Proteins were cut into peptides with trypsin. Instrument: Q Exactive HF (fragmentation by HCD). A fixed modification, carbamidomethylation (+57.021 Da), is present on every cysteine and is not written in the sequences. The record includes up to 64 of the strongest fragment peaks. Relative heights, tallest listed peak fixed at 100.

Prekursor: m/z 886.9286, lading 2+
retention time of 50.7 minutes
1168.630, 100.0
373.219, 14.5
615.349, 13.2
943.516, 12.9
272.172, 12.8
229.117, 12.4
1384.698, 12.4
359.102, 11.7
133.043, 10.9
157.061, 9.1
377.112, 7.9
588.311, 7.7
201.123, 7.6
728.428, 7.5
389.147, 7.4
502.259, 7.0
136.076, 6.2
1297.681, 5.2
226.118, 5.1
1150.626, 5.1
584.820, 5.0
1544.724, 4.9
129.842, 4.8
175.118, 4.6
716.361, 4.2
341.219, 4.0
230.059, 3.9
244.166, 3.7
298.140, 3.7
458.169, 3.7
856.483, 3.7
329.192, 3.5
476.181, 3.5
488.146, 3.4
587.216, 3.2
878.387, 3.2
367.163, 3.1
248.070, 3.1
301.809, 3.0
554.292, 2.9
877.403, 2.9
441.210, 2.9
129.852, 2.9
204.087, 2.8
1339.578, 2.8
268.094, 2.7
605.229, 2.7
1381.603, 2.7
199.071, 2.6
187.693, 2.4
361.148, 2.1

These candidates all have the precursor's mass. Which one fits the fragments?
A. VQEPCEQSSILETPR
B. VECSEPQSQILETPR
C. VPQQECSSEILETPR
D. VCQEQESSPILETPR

B; VECSEPQSQILETPR. b and y ions with a match: 6 for A, 17 for B, 6 for C and 6 for D.

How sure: 0.99
Annotated peaks:
1168.630: y10
373.219: y3
615.349: y5
943.516: y8
272.172: y2
229.117: b2
1384.698: y12
359.102: internal-ECS-H2O
133.043: imm C(cam)
377.112: internal-ECS
201.123: a2
728.428: y6
389.147: b3
502.259: y4
1297.681: y11
226.118: internal-PQ
1150.626: y10-H2O
584.820: y10 2+
1544.724: y13
175.118: y1
230.059: internal-CS-H2O
458.169: b4-H2O
856.483: y7
476.181: b4
587.216: b5-H2O
248.070: internal-CS
554.292: internal-PQSQI
441.210: internal-PQSQ
605.229: b5
361.148: a3